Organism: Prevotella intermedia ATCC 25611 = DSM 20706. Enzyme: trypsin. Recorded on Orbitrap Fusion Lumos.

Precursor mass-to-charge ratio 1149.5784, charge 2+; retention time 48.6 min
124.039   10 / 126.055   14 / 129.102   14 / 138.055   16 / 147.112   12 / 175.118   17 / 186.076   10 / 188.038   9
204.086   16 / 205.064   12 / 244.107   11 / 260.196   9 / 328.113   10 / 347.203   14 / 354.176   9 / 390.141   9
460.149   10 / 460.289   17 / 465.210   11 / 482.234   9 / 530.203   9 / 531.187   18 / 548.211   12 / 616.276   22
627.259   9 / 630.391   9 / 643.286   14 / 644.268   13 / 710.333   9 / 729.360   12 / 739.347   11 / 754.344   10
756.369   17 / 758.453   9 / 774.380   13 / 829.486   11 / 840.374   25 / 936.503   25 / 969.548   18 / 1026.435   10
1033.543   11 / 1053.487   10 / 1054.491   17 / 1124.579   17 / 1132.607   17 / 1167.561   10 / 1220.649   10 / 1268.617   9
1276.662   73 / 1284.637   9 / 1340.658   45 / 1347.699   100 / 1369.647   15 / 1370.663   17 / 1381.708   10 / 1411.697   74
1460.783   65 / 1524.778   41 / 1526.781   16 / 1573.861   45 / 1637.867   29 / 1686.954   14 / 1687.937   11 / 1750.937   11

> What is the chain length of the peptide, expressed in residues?
Its length is 24 residues.

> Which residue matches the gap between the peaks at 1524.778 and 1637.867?
Here the gap is 113.089, a match for leucine or isoleucine (L/I) with its residue mass of 113.084.

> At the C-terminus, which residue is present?
Arginine (R).

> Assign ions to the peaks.
* 175.118 = y1
* 347.203 = y3
* 390.141 = internal M[+15.9949]GNA
* 460.149 = b5-NH3
* 460.289 = y4
* 530.203 = b6-H2O
* 531.187 = b6-NH3
* 548.211 = b6
* 630.391 = y6
* 643.286 = b7-H2O
* 644.268 = b7-NH3
* 756.369 = b8-H2O
* 758.453 = y8
* 774.380 = b8
* 829.486 = y9
* 969.548 = y11-CH4SO
* 1033.543 = y11
* 1132.607 = y12-CH4SO
* 1276.662 = y14-CH4SO
* 1340.658 = y14
* 1347.699 = y15-CH4SO
* 1411.697 = y15
* 1460.783 = y16-CH4SO
* 1524.778 = y16
* 1573.861 = y17-CH4SO
* 1637.867 = y17
* 1686.954 = y18-CH4SO
* 1750.937 = y18

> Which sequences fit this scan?
1. GTM[+15.9949]GNALLIAGSYGM[+15.9949]AGAAVLATR | very strong

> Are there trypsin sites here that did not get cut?
No missed sites.

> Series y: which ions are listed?
y1, y3, y4, y6, y8, y9, y11, y14, y15, y16, y17 and y18.

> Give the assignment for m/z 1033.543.
The ion y11 gives the peak at m/z 1033.543; it corresponds to the last 11 residues (GMAGAAVLATR), charge 1+.

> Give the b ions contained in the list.
b6 and b8.